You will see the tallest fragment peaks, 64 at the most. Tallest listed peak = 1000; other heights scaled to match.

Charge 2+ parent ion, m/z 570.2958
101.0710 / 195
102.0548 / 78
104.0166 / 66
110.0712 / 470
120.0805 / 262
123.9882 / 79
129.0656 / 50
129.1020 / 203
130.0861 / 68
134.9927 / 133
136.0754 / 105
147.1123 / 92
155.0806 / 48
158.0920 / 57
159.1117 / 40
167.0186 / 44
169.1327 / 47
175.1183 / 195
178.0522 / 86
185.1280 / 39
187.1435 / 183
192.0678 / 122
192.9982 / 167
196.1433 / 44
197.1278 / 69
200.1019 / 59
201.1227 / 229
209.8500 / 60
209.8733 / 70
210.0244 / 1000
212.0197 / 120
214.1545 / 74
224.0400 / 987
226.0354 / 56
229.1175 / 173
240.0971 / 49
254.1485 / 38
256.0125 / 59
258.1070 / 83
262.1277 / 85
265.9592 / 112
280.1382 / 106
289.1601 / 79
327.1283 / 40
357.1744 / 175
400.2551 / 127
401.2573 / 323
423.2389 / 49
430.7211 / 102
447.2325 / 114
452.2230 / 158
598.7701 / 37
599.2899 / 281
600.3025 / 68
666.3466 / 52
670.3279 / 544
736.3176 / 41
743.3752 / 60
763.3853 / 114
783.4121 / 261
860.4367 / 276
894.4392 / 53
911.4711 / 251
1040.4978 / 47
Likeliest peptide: VEQIAFYGGR
Reliability: 99%
Chemical formula: C52H78N14O15
Monoisotopic mass: 1138.5771 Da
Bonds covered: 7 of 9
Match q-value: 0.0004
Order not shown by the fragments: V1-E2
Fragment ions: 175.12 y1; 289.16 y3; 452.22 y4; 599.29 y5; 670.33 y6; 783.41 y7; 911.47 y8; 229.12 b2; 357.17 b3; 158.09 y1-NH3; 894.44 y8-NH3; 201.12 a2; 101.07 imm Q; 102.05 imm E; 120.08 imm F; 136.08 imm Y

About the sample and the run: Proteins were subjected to digestion with trypsin. Instrument for these spectra: Q Exactive HF.